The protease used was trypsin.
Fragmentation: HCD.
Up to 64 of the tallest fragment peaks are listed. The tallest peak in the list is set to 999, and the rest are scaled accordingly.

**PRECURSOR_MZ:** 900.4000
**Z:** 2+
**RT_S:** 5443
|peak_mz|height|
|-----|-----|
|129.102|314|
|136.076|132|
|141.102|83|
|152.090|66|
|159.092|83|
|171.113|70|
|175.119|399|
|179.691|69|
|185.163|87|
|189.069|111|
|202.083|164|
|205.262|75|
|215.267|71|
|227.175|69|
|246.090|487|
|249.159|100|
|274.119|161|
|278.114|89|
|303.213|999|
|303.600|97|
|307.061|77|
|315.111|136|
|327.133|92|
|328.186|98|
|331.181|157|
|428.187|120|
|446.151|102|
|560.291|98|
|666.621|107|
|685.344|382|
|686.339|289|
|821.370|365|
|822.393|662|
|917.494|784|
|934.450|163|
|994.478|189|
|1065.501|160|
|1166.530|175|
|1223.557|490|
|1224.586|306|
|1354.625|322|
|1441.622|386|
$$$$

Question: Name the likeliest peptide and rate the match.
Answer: GMGLSMGTMIC[+57.0215]GWDKR - good, 90%

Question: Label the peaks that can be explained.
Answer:
imm W 159.09
GL internal 171.11
y1 175.12
b2 189.07
b3 246.09
IC[+57.0215] internal 274.12
y2 303.21
y6 821.37
y7 934.45
y8 1065.50
y9 1166.53
y10 1223.56
y11 1354.63
y12 1441.62

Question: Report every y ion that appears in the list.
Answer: y1, y2, y6, y7, y8, y9, y10, y11 and y12.